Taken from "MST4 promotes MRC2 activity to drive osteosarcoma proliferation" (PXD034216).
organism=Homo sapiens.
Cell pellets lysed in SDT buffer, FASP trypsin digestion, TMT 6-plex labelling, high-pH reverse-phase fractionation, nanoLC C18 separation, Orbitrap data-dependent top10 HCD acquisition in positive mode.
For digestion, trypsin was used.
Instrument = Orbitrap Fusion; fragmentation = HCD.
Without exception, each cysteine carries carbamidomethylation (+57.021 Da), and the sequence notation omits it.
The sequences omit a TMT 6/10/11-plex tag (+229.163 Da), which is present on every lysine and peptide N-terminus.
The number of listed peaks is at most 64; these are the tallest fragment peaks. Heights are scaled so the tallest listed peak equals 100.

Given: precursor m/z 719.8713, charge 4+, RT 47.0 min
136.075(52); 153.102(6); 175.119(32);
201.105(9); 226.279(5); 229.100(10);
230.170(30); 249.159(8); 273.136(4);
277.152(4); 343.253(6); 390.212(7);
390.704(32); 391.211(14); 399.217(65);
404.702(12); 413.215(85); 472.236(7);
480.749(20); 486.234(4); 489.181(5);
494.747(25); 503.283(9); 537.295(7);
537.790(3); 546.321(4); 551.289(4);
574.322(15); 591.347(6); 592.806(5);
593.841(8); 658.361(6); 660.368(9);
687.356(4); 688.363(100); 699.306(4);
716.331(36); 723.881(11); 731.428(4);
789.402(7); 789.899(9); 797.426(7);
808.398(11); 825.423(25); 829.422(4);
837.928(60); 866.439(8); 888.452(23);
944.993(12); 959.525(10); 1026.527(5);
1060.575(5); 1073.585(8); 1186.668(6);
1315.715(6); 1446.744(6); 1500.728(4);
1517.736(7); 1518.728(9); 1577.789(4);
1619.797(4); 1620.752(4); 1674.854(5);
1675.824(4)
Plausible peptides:
1. ICANHYITPMMELKPNAGSDR | 99%
PTMs: only the fixed ones; Formula: C118[13C]8H204N32[15N]2O36S3; Monoisotopic mass: 2875.4549 Da; Backbone bonds with an ion: 15 of 20; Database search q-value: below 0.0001; Protein: Ran-specific GTPase-activating protein (RANBP1, P43487); Organism: Homo sapiens; Order not shown by the fragments: P15-D20
Fragment ions: 688.36 is b4, 413.22 is b5^2, 837.93 is y13^2, 136.08 is immonium Y, 716.33 is y7, 175.12 is y1, 230.17 is cleaved tag, 494.75 is b6^2, 825.42 is b5, 888.45 is y14^2, 574.32 is b3, 404.70 is b5-NH3^2, 944.99 is y15^2, 723.88 is y11^2, 808.40 is b5-NH3, 959.53 is internal PMMELK, 229.10 is internal PM, 503.28 is b2, 201.11 is internal PM-CO, 660.37 is a4, 789.90 is y12^2 isotope, 593.84 is y9^2, 249.16 is internal YI-CO, 1073.59 is y8, 789.40 is y12^2, 797.43 is a5, 537.30 is y8^2, 658.36 is y10^2, 1446.74 is y11, 343.25 is b1, 1315.72 is y10, 1186.67 is y9, 592.81 is b8-H2O^2, 489.18 is internal PMME, 1026.53 is y16^2, 1674.85 is y13, 486.23 is b6-NH3^2, 1577.79 is y12, 731.43 is internal MELK, 551.29 is b7^2, 546.32 is a3, 277.15 is internal YI, 699.31 is y7-NH3